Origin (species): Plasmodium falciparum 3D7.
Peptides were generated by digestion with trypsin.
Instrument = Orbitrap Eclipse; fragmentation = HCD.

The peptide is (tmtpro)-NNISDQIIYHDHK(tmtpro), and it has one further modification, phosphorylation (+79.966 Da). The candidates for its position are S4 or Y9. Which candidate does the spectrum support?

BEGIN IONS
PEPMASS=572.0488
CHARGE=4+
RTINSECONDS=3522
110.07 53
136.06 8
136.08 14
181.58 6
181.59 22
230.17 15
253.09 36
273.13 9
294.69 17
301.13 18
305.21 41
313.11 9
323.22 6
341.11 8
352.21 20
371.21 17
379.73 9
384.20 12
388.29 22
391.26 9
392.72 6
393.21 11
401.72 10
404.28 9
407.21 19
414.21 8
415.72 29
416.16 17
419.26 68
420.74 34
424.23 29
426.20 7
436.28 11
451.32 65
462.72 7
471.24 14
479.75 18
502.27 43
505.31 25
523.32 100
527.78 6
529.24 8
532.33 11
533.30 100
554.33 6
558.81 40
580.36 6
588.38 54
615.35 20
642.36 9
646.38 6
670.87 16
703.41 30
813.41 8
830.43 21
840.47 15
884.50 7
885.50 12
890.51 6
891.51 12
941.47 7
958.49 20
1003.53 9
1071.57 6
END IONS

Site: S4. Peptide: (tmtpro)-NNIS(ph)DQIIYHDHK(tmtpro). Putting the modification on S4 matches y5++ at 502.27, y6++ at 558.81 and y7++ at 615.35; putting it on Y9 does not.

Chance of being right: 90%
Peak labels: 451.32 [y1], 588.38 [y2], 294.69 [y2++], 703.41 [y3], 352.21 [y3++], 840.47 [y4], 420.74 [y4++], 1003.53 [y5], 502.27 [y5++], 558.81 [y6++], 615.35 [y7++], 419.26 [b1], 533.30 [b2], 646.38 [b3], 670.87 [y8-NH3++], 830.43 [b5-H3PO4], 958.49 [b6-H3PO4], 1071.57 [b7-H3PO4], 391.26 [a1], 505.31 [a2], 253.09 [int HD], 273.13 [int YH-CO], 301.13 [int YH], 414.21 [int IYH], 416.16 [int YHD], 529.24 [int IYHD], 110.07 [Imm-H], 136.08 [Imm-Y], 305.21 [whole tag]